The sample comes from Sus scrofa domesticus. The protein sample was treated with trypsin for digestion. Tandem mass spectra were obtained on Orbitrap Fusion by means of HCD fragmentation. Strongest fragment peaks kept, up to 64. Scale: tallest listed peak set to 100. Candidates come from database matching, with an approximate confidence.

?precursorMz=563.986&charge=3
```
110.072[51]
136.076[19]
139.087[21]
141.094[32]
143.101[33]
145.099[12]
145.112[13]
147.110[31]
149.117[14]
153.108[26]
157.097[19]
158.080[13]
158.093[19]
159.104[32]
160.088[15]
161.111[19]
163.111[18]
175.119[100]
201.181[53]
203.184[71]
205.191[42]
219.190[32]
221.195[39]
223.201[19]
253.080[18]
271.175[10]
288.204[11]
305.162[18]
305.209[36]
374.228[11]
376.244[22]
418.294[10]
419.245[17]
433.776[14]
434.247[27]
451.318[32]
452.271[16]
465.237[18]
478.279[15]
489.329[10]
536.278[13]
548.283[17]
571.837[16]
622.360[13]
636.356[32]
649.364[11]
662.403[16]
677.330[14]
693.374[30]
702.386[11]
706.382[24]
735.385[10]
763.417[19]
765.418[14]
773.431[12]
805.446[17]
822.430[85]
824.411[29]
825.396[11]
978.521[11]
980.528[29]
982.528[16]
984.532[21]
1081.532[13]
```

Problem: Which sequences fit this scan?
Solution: {"[+304.2054]-EK[+304.2054]FEEMIR": 0.99}

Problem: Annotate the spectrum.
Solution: 158.093 = y1-17, 175.119 = y1, 271.175 = y2-17, 288.204 = y2, 419.245 = y3, 433.776 = b2^2, 434.247 = b1, 548.283 = y4, 571.837 = b4^2, 636.356 = b5^2, 677.330 = y5, 693.374 = b6-17^2, 824.411 = y6

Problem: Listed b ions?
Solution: b1, b2, b4 and b5.